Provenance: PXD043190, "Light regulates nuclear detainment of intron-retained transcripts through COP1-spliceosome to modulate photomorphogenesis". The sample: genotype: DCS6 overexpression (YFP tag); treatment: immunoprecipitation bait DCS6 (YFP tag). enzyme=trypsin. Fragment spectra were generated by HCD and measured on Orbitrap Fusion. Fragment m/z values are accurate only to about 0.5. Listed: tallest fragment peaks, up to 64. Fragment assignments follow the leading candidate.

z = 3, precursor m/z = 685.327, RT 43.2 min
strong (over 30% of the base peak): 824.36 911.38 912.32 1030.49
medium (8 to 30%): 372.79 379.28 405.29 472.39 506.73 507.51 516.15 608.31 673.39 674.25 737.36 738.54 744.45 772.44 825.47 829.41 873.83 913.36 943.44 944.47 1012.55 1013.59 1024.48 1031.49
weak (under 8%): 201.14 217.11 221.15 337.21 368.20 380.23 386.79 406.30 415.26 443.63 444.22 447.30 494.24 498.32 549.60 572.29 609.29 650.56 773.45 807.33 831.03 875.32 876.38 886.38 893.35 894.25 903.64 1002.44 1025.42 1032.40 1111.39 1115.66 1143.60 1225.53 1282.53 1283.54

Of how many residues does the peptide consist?
The peptide is 20 residues long.

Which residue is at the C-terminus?
R (arginine).

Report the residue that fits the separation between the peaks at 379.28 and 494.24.
The residue matching the gap of 114.96 is aspartate (D), residue mass 115.03.

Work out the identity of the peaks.
221.15 → a2
337.21 → b6++
379.28 → y3
380.23 → y3 isotope
386.79 → b7++
405.29 → b3
406.30 → b3 isotope
415.26 → b8++
472.39 → b10++
494.24 → y4
506.73 → b11-H2O++
516.15 → b11++
572.29 → b12++
608.31 → y5
609.29 → y5 isotope
673.39 → b6
674.25 → b6 isotope
737.36 → y6
738.54 → y6 isotope
744.45 → a7
772.44 → b7
773.45 → b7 isotope
807.33 → y7-NH3
824.36 → y7
829.41 → b8
886.38 → b9
893.35 → y8-H2O
903.64 → y18++
911.38 → y8
912.32 → y8 isotope
943.44 → b10
944.47 → b10 isotope
1012.55 → b11-H2O
1013.59 → b11-H2O isotope
1024.48 → y9
1025.42 → y9 isotope
1030.49 → b11
1031.49 → b11 isotope
1111.39 → y10
1143.60 → b12
1225.53 → y12
1282.53 → y13
1283.54 → y13 isotope

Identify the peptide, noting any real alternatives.
1. TFRPGNVGGGSLSSENDGFR (99%)